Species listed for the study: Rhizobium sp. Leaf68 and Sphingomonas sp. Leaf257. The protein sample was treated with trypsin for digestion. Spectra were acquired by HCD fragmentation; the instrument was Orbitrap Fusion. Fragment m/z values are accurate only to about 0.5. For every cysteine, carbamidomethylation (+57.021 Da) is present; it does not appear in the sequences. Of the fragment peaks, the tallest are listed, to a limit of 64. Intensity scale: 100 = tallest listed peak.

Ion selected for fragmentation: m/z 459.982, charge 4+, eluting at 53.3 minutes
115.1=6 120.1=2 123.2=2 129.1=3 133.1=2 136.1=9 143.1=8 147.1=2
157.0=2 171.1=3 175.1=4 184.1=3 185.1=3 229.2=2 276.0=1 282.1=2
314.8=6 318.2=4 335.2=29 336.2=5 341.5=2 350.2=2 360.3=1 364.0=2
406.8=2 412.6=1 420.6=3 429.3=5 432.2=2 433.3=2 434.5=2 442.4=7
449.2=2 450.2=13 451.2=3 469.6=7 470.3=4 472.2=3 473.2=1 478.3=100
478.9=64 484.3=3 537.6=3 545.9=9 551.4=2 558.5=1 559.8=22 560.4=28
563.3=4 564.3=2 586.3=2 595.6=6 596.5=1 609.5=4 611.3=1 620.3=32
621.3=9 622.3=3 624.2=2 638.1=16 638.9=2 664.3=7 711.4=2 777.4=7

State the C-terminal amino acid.
It is arginine (R).

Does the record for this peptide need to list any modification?
No modifications to list.

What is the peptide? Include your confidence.
READRVIDYVGLDCR
Match probability: 99%

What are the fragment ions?
478.3 b8++
620.3 y5
335.2 y2
559.8 b9++
638.1 b11++
450.2 y3
621.3 y5 13C
136.1 imm. Y
314.8 b5++
609.5 b10++
563.3 y4
175.1 y1
318.2 y2-NH3
472.2 b4
129.1 a1
451.2 y3 13C
564.3 y4 13C
473.2 b4 13C

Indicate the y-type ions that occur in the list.
y1, y2, y3, y4 and y5.